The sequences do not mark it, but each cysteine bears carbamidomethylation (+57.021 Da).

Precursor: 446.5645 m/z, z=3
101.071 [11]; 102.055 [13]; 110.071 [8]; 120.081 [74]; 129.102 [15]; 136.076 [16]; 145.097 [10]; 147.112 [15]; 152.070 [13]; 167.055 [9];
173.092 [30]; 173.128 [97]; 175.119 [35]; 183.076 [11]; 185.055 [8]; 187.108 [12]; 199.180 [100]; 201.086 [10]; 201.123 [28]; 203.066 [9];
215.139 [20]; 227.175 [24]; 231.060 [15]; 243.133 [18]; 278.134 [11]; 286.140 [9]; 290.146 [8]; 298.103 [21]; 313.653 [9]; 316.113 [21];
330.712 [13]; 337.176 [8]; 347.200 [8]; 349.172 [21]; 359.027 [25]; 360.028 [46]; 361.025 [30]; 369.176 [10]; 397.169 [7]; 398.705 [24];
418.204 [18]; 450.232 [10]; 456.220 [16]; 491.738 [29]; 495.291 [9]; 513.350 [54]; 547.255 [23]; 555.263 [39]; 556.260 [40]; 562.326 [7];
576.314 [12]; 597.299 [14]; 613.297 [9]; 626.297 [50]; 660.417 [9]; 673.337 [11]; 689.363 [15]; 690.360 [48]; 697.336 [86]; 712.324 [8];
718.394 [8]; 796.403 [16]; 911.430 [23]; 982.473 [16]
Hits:
- LLEADVAAHQDR, 99%
Molecular formula: C56H92N18O20
Share of listed intensity explained: 53%
From protein: Spectrin alpha chain, non-erythrocytic 1 (SPTAN1, Q13813)
Protein's organism: Homo sapiens
Neutral mass: 1336.672 Da
Order not shown by the fragments: none
Peak identities: 175.119 (y1); 290.146 (y2); 418.204 (y3); 555.263 (y4); 278.134 (y4(2+)); 626.297 (y5); 313.653 (y5(2+)); 697.336 (y6); 349.172 (y6(2+)); 796.403 (y7); 398.705 (y7(2+)); 911.430 (y8); 456.220 (y8(2+)); 982.473 (y9); 491.738 (y9(2+)); 556.260 (y10(2+)); 227.175 (b2); 547.255 (y10-H2O(2+)); 199.180 (a2); 173.092 (int EA-CO); 183.076 (int EA-H2O); 201.086 (int EA); 215.139 (int LE-CO); 243.133 (int LE); 286.140 (int ADV); 298.103 (int EAD-H2O); 316.113 (int EAD); 101.071 (imm. Q); 102.055 (imm. E); 110.071 (imm. H)

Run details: Species sampled: Homo sapiens. How were the ions fragmented? By HCD.